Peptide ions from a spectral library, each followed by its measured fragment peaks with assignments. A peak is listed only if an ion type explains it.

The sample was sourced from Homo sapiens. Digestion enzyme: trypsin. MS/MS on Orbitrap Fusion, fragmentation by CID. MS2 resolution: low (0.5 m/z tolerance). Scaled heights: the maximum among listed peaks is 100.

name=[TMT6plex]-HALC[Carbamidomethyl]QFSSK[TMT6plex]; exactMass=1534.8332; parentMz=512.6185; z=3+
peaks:
pk 376.28 22 y1
pk 404.49 9 y5-H2O^2
pk 420.38 65 b5^2
pk 463.35 37 y2
pk 493.97 100 b6^2
pk 506.84 29 p-H2O^3
pk 528.46 23 b7-H2O^2
pk 537.47 22 b7^2
pk 550.37 63 y3
pk 571.84 9 b8-H2O^2
pk 697.49 23 y4
pk 711.41 11 b4
Assignment confidence: 0.99

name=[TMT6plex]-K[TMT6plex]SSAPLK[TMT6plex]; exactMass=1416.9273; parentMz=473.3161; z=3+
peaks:
pk 376.31 50 y1
pk 381.38 100 b3^2
pk 465.25 33 b5^2
pk 467.47 75 p-H2O^3
pk 586.50 94 y3
Assignment confidence: 0.98

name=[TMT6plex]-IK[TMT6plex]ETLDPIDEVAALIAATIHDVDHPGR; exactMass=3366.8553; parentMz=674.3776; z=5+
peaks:
pk 466.33 18 y4
pk 573.89 14 y10^2
pk 579.98 37 b6^2
pk 609.45 48 y11^2
pk 628.53 15 b7^2
pk 645.01 83 y12^2
pk 685.12 29 b8^2
pk 701.62 68 y13^2
pk 742.67 24 b9^2
pk 758.12 39 y14^2
pk 793.67 63 y15^2
pk 807.24 100 b10^2
pk 829.20 69 y16^2
pk 856.46 11 b11^2
pk 892.17 17 b12^2
pk 927.75 52 b13^2
pk 984.33 18 b14^2
Assignment confidence: 0.99

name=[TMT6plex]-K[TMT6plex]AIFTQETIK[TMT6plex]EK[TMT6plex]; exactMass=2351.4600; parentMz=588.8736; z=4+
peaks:
pk 329.88 32 b2^2
pk 376.27 25 y1
pk 386.25 42 b3^2
pk 638.86 100 b7^2
pk 791.40 45 y9^2
Assignment confidence: 0.95